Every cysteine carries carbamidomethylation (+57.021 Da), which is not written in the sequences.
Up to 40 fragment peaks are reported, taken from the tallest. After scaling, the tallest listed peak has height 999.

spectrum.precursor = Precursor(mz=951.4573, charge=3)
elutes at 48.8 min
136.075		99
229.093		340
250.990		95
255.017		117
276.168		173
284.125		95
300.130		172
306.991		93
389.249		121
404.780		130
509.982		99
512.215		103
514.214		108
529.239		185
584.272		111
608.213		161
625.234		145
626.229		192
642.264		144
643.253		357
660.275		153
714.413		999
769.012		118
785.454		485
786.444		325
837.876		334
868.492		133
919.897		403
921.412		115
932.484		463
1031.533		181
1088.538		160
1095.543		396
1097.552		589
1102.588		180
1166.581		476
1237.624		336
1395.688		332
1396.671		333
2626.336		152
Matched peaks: 276.17 [y2], 389.25 [y3], 714.41 [y6], 785.45 [y7], 932.48 [y8], 1095.54 [y9], 1166.58 [y10], 1237.62 [y11], 1395.69 [y13], 229.09 [b2], 300.13 [b3], 529.24 [b5], 660.28 [b6], 868.49 [y8-CH4SO], 1102.59 [y10-CH4SO], 1088.54 [y21-NH3^2+], 642.26 [b6-H2O], 643.25 [b6-NH3], 284.13 [int. PGE], 136.08 [imm. Y]
Candidates:
1. NNAQTMPGEVNSTLGTAAYM[+15.9949]APEVITR 0.99
Chemical formula: C119H194N34O43S2; Calculated monoisotopic mass: 2851.3480 Da; Error: +0.7 ppm; Source protein: Mitogen-activated protein kinase kinase kinase 4 (MAP3K4, Q9Y6R4); Protein positions: 1490-1516; Protein's organism: Homo sapiens; Neutral mass: 2851.350 Da; Residues the ladder does not order: Q4-T5, P7-L14, G15-T16, P22-V24, T26-R27

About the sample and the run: The sample was prepared from Homo sapiens. The peptides come from proteins digested with trypsin. MS2 fragmentation method: HCD.